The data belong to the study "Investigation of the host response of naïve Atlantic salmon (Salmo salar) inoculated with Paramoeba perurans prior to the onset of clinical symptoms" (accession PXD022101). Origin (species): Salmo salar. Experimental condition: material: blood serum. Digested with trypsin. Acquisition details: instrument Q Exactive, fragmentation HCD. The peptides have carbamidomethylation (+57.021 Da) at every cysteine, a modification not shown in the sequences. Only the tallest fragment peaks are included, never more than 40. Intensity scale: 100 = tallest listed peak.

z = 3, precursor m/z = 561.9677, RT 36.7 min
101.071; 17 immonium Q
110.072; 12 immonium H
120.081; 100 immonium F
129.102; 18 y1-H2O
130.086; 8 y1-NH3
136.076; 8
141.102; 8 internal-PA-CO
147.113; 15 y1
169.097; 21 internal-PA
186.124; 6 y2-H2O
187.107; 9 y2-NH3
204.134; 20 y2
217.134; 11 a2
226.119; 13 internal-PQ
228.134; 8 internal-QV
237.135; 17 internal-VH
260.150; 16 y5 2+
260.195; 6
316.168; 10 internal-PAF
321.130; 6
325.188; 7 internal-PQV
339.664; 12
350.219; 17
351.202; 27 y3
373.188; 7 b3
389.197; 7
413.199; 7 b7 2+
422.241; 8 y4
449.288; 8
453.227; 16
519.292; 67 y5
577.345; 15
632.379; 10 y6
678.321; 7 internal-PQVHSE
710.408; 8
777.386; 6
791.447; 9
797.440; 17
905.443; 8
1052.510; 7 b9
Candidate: FPQVHSEVQIPAFGK
Confidence: firm, 99%
PTMs: none
Molecular formula: C79H118N20O21
Mass error: +1.9 ppm
Measured neutral mass: 1682.881 Da
Residues whose order the peaks leave open: F1-Q3, V4-E7, V8-Q9